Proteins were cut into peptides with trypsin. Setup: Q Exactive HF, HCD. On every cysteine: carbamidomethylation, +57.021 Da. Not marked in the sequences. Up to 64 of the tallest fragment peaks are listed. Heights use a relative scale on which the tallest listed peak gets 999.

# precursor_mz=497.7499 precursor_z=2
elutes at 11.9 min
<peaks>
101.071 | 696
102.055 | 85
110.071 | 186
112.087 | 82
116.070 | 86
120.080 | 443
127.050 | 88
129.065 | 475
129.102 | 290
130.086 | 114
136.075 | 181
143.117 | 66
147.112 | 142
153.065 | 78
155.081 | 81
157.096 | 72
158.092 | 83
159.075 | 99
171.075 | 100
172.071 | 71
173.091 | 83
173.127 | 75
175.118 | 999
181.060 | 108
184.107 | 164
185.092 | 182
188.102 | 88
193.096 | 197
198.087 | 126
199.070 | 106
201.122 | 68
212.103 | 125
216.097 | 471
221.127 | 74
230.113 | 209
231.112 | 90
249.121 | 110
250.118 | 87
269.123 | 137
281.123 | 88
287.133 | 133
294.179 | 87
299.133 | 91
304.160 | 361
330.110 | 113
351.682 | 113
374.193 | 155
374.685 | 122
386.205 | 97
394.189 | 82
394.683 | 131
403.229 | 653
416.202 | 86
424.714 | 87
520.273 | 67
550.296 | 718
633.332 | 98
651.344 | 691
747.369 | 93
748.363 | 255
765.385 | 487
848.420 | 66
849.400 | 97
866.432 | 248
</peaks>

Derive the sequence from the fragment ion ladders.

The precursor at m/z 497.7499 with charge 2+ has a neutral mass of 993.485 Da.

The y ions, taken from the C-terminus, build up from water plus a proton (19.018):
y1 175.118: +156.100 = R
y2 304.160: +129.042 = E
y3 403.229: +99.069 = V
y4 550.296: +147.067 = F
y5 651.344: +101.048 = T
y6 765.385: +114.041 = N
y7 866.432: +101.047 = T
MH+ minus the last y ion: 128.06 = a gap, perhaps Q, or A + G

b ladder (N-terminus first), start = proton (1.007):
b? 129.065: +128.058 = a gap, perhaps Q, or A + G
b? 230.113: +101.048 = T

From these steps alone: {128.058}TNTFVER.

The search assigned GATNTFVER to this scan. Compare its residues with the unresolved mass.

GA accounts for the 128.058 gap (calc. 128.059).
Total: 993.488 Da calculated, 993.485 Da from the precursor.

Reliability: 0.99
Fragment assignments: a2 = 101.071 | E immonium = 102.055 | R-NH3 immonium = 112.087 | F immonium = 120.080 | b2 = 129.065 | int(AT-H2O) = 155.081 | y1-NH3 = 158.092 | int(AT) = 173.091 | y1 = 175.118 | int(TN-CO) = 188.102 | int(TN-H2O) = 198.087 | b3-H2O = 212.103 | int(TN) = 216.097 | int(TF-CO) = 221.127 | b3 = 230.113 | int(TF-H2O) = 231.112 | int(TF) = 249.121 | y2-NH3 = 287.133 | y2 = 304.160 | y6-H2O²⁺ = 374.193 | y6-NH3²⁺ = 374.685 | y3-NH3 = 386.205 | y3 = 403.229 | y7-H2O²⁺ = 424.714 | y4 = 550.296 | y5-H2O = 633.332 | y5 = 651.344 | y6-H2O = 747.369 | y6-NH3 = 748.363 | y6 = 765.385 | y7-H2O = 848.420 | y7-NH3 = 849.400 | y7 = 866.432